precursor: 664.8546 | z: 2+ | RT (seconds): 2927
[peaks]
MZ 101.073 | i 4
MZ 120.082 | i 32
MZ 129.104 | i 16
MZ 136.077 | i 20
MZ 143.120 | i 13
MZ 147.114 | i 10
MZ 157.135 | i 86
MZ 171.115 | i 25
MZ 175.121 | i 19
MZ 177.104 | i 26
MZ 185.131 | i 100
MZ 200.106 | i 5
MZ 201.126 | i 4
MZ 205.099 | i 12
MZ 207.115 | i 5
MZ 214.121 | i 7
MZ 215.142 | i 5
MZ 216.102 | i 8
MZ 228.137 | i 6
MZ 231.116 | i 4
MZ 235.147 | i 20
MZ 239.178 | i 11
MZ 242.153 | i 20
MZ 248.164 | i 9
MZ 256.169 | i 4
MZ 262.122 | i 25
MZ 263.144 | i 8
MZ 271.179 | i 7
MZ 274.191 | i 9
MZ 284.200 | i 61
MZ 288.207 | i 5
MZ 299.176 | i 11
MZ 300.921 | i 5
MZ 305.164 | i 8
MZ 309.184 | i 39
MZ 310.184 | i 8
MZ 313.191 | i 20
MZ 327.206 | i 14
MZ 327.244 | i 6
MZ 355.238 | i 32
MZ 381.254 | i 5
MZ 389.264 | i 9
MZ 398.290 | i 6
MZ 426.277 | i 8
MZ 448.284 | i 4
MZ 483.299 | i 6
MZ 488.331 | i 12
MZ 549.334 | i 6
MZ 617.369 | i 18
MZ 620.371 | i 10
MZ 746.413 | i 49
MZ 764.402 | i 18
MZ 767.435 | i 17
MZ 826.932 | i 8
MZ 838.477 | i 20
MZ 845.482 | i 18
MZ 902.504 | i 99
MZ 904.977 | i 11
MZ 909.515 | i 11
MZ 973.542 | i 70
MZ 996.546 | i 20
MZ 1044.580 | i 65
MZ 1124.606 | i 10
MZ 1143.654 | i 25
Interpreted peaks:
- y1+ +K, 147.114
- y2+ +T, 248.164
- y4+ +SI, 448.284
- y5+ +T, 549.334
- y6+ +A, 620.371
- y7+ +F, 767.435
- y8+ +A, 838.477
- y9+ +A, 909.515
- y10+ +S, 996.546
- y12+ +GA, 1124.606
- b2+ +GF, 205.099
- b3+ +G, 262.122
- y1-H2O+, 129.104
- a2+, 177.104
- F immonium, 120.082
Peptide call: GFGASAAFATSITK
Match confidence: confident, 99%
Modifications: none | Chemical formula: C60H93N15O19 | Precursor error: +13.1 ppm | Intensity explained: 18% | Observed mass: 1327.695 Da | Order taken from the database: G1-F2, S11-I12
Probably co-isolated: AIVAAGVEEVTIR/2 at m/z 664.39, with y1+ 175.121, b2+ 185.131, b3+ 284.200, y2+ 288.207, b4+ 355.238, b5+ 426.277, b6+ 483.299, y5+ 617.369, y6+ 746.413, y7+ 845.482, y8+ 902.504, y9+ 973.542, y10+ 1044.580, y11+ 1143.654

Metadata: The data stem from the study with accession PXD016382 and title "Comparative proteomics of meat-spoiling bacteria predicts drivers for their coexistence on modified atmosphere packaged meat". Experimental condition: material: bacterial cells; medium: meat simulation medium; time: exponential growth phase. Proteins were subjected to digestion with trypsin. Spectra from Q Exactive HF-X, fragmentation method HCD.